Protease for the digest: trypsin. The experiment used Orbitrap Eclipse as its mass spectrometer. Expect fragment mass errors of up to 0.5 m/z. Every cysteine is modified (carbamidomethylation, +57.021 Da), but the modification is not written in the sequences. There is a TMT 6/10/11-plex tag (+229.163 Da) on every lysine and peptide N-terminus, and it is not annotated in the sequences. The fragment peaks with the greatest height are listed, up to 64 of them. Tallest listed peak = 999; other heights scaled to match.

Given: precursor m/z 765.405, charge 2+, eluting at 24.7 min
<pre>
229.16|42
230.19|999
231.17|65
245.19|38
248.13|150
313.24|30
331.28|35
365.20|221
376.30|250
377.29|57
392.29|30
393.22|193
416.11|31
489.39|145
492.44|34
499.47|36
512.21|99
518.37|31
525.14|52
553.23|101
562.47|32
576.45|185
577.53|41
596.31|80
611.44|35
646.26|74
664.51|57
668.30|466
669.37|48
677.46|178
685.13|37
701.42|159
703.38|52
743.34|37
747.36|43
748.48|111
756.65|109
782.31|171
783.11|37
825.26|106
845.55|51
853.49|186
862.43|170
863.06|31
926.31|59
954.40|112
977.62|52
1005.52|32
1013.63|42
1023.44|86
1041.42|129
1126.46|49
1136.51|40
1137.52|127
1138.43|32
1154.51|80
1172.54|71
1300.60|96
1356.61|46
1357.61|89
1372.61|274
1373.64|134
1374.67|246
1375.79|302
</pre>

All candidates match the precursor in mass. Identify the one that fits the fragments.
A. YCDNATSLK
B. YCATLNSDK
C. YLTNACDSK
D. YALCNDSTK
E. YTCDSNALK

Option: A; peptide: YCDNATSLK. Matching b and y ions: 16 for A, 7 for B, 4 for C, 5 for D and 7 for E.

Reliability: 0.99
Peaks accounted for:
365.20,a1
376.30,y1
377.29,y1 iso1
393.22,b1
489.39,y2
553.23,b2
576.45,y3
577.53,y3 iso1
668.30,b3
669.37,b3 iso1
677.46,y4
748.48,y5
756.65,p-H2O++
782.31,b4
845.55,y6-NH3
853.49,b5
862.43,y6
954.40,b6
977.62,y7
1023.44,b7-H2O
1041.42,b7
1126.46,a8
1136.51,b8-H2O
1137.52,y8 or b8-NH3
1154.51,b8